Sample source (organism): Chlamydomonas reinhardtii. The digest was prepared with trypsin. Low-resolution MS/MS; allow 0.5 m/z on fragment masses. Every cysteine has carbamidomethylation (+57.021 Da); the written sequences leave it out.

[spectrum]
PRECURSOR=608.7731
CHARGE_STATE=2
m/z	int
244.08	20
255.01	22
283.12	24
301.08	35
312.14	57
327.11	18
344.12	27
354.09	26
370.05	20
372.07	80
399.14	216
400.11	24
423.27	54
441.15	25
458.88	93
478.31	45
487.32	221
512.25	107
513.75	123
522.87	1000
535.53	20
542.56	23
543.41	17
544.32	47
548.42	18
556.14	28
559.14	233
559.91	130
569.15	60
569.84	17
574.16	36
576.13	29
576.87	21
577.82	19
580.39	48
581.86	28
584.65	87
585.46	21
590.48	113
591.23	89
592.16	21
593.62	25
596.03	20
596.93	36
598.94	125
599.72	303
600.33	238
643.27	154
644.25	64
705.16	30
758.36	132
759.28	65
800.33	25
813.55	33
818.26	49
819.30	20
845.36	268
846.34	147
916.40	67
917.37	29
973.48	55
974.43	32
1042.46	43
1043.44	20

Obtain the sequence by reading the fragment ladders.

The precursor m/z of 608.7731 at charge 2+ translates to a neutral mass of 1215.532 Da.

y ions in order from the C-terminus, measured from water plus a proton (19.018):
y2 312.14: +293.12 = maybe H + R; order not shown
y3 399.14: +87.00 = S
y4 512.25: +113.11 = L/I
y5 643.27: +131.02 = M
y6 758.36: +115.09 = D
y7 845.36: +87.00 = S
y8 916.40: +71.04 = A
y9 973.48: +57.08 = G
Gap between the last y ion and the whole peptide (MH+): 243.06 = maybe D + K/Q, or E + N, or G + W, or R + S; order not shown

The b series is read from the N-terminus and starts from a proton (1.007):
b(n) 244.08: +243.07 = maybe D + K/Q, or E + N, or G + W, or R + S; order not shown
b(n) 301.08: +57.00 = G
b(n) 372.07: +70.99 = A
b(n) 574.16: +202.09 = maybe A + M, or D + S, or T + T; order not shown
b(n) 705.16: +131.00 = M
b(n) 818.26: +113.10 = L/I
b(n) 1042.46: +224.20 = maybe H + S; order not shown
From: last b ion; to: whole peptide (MH+ - H2O); difference: 156.07 = R

Across the two ladders, b 1042.46 to the complement of y 312.14: 137.05 = H

Combined: <243.07>GASDMLSHR. These steps give only the mass of each gap. Leu and Ile weigh the same, so both are written L.

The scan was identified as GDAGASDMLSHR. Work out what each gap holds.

Gap 243.07 -> GDA (243.086)
Peptide mass: 1215.530 Da (calculated).

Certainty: 99%
Explained peaks:
b3 244.08
b4-H2O 283.12
b4 301.08
y2 312.14
a5 344.12
b5-H2O 354.09
b5 372.07
y3 399.14
y3 isotope 400.11
y7^2 423.27
b6-H2O 441.15
y8^2 458.88
y9^2 487.32
y4 512.25
y10-H2O^2 513.75
y10^2 522.87
b7-H2O 556.14
b7 574.16
y11^2 580.39
p-H2O^2 599.72
y5 643.27
y5 isotope 644.25
b8 705.16
y6 758.36
y6 isotope 759.28
b9-H2O 800.33
b9 818.26
b9 isotope 819.30
y7 845.36
y7 isotope 846.34
y8 916.40
y8 isotope 917.37
y9 973.48
y9 isotope 974.43
b11 1042.46
b11 isotope 1043.44